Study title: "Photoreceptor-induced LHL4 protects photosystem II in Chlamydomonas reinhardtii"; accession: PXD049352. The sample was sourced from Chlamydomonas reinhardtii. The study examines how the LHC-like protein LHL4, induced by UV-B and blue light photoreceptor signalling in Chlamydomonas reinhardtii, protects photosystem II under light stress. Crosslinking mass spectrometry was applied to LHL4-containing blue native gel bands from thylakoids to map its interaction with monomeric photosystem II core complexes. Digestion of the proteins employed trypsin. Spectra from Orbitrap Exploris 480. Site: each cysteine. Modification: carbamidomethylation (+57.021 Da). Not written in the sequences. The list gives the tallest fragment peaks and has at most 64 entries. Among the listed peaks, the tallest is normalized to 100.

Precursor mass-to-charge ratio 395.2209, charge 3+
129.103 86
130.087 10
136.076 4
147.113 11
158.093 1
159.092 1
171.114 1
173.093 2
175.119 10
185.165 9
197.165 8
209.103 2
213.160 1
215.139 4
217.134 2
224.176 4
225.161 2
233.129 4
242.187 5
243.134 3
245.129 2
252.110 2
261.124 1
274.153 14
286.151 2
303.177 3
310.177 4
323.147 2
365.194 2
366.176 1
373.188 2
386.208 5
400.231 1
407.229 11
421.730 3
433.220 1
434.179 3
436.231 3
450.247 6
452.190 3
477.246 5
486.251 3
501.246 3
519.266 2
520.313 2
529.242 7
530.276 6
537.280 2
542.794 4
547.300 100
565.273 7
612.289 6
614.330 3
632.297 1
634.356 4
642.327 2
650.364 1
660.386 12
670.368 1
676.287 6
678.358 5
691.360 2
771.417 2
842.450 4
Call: VLEAHNIPYK (0.99)
Mods: none | Theoretical neutral mass: 1182.6397 Da | Intensity explained: 39% | Taxon: Chlamydomonas reinhardtii | Order not shown by the fragments: none
Explained peaks: 129.10: y1-H2O, 130.09: y1-NH3, 136.08: imm Y, 147.11: y1, 185.17: a2, 213.16: b2, 310.18: y2, 386.21: y6 2+, 407.23: y3, 421.73: y7 2+, 477.25: y8-H2O 2+, 486.25: y8 2+, 520.31: y4, 542.79: y9 2+, 634.36: y5, 771.42: y6, 842.45: y7